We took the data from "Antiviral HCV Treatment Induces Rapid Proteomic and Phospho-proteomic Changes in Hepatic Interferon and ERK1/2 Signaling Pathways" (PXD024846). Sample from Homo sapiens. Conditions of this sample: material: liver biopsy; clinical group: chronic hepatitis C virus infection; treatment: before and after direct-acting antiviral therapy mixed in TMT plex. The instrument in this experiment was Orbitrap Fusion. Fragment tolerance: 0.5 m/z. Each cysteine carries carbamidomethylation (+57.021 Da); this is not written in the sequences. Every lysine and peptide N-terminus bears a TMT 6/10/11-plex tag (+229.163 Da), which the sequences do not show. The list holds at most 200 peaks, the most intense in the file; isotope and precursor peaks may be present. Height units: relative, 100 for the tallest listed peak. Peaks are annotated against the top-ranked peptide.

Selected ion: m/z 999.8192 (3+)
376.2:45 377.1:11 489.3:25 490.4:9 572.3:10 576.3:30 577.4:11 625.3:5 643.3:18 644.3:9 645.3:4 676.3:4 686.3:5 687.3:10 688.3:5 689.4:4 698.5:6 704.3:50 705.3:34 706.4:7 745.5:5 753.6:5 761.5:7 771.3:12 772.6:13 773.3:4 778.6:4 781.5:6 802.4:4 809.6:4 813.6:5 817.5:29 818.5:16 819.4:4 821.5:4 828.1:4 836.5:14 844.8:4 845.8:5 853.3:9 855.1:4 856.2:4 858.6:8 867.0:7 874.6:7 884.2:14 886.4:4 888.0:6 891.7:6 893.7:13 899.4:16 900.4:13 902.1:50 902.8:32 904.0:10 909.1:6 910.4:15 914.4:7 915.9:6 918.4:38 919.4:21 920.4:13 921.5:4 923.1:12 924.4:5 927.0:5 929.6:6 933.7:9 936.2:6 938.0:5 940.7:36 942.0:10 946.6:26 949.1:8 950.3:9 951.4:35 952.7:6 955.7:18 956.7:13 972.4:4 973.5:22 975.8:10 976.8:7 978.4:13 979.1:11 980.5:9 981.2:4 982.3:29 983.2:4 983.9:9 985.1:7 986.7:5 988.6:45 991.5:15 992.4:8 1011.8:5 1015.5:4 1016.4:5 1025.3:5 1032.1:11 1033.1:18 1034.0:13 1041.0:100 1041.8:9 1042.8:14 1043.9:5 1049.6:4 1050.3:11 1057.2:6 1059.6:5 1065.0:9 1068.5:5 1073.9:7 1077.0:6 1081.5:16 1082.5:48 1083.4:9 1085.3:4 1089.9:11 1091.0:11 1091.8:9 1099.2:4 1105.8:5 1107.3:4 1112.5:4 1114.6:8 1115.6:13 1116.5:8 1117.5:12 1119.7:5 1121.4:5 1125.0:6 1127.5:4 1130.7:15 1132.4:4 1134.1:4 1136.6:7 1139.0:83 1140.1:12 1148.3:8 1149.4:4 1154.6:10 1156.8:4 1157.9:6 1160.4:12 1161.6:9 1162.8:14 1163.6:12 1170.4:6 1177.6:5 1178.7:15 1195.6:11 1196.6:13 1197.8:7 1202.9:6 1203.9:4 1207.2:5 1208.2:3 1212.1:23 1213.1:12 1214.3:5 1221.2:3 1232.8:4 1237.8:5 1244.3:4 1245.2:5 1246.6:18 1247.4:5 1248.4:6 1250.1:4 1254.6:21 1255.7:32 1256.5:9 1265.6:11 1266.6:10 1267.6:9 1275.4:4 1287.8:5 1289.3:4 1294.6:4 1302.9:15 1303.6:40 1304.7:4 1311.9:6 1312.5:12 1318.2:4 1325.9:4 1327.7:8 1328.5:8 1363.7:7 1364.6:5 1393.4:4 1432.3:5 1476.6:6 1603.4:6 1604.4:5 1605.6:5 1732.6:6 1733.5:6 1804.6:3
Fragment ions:
| m/z | ion |
|---|---|
| 376.2 | y1 |
| 489.3 | y2 |
| 576.3 | y3 |
| 704.3 | y4 |
| 817.5 | y5 |
| 918.4 | y6 |
| 1081.5 | y7 |
| 1195.6 | y8 |
| 1266.6 | y9 |
| 572.3 | b3 |
| 643.3 | b4 |
| 771.3 | b5 |
| 899.4 | b6 |
| 902.1 | b13^2 |
| 1091.0 | b16^2 |
| 686.3 | y4-H2O |
| 1177.6 | y8-H2O |
| 1065.0 | y16-H3PO4^2 |
| 625.3 | b4-H2O |
| 1115.6 | b8-H3PO4 |
| 853.3 | b13-H3PO4^2 |
| 991.5 | b15-H3PO4^2 |
| 1162.8 | b18-H3PO4^2 |
| 377.1 | y1 isotope |
| 490.4 | y2 isotope |
| 577.4 | y3 isotope |
| 644.3 | b4 isotope |
| 818.5 | y5 isotope |
| 919.4 | y6 isotope |
| 1116.5 | b8-H3PO4 isotope |
| 1267.6 | y9 isotope |
Likeliest peptide: DNLAQQS(ph)FNM(ox)EQANYTIQSLK (high, 99%)
Molecular formula: C120[13C]8H204N31[15N]2O45PS; Theoretical neutral mass: 2996.4356 Da; Protein: Charged multivesicular body protein 5 (CHMP5, Q9NZZ3); Protein positions: 80-100; Organism: Homo sapiens; Order not fixed by the main ion series: D1-L3, S7-Q12